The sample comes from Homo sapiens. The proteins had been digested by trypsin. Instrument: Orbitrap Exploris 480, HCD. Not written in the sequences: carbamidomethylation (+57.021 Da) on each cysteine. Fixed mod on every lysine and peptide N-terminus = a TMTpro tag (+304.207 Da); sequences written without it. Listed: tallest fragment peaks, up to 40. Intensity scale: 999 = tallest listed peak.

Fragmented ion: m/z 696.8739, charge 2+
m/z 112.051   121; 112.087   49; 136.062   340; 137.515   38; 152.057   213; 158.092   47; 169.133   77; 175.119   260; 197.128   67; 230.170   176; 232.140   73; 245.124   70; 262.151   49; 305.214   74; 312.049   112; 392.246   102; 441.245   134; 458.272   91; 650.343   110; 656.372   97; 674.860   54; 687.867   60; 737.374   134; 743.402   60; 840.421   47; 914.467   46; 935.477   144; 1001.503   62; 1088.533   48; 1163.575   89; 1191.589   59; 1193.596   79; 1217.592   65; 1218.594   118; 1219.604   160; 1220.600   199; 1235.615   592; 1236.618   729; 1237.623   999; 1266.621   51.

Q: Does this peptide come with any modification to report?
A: No, none.

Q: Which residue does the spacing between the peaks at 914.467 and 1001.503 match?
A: The residue matching the gap of 87.036 is serine (S), residue mass 87.032.

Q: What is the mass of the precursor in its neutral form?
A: That works out to 1391.733 Da: (m/z − 1.00728) × 2.

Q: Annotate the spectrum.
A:
| m/z | ion |
|---|---|
| 175.119 | y1 |
| 262.151 | y2 |
| 458.272 | y4 |
| 656.372 | y6 |
| 743.402 | y7 |
| 914.467 | y9 |
| 1001.503 | y10 |
| 392.246 | b1 |
| 650.343 | b4 |
| 737.374 | b5 |
| 935.477 | b7 |
| 158.092 | y1-17 |
| 245.124 | y2-17 |
| 441.245 | y4-17 |
| 840.421 | y8-17 |
| 687.867 | parent-18^2 |
| 112.087 | imm(R-17) |
| 305.214 | tag ion |

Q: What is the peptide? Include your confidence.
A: SSGNSPTPVSR, secure, 99%

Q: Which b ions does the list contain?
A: b1, b4, b5 and b7.

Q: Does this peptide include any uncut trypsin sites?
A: It has none.

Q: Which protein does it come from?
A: BAG family molecular chaperone regulator 4 (BAG4, O95429), residues 175 to 185.

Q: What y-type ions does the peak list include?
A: y1, y2, y4, y6, y7, y9 and y10.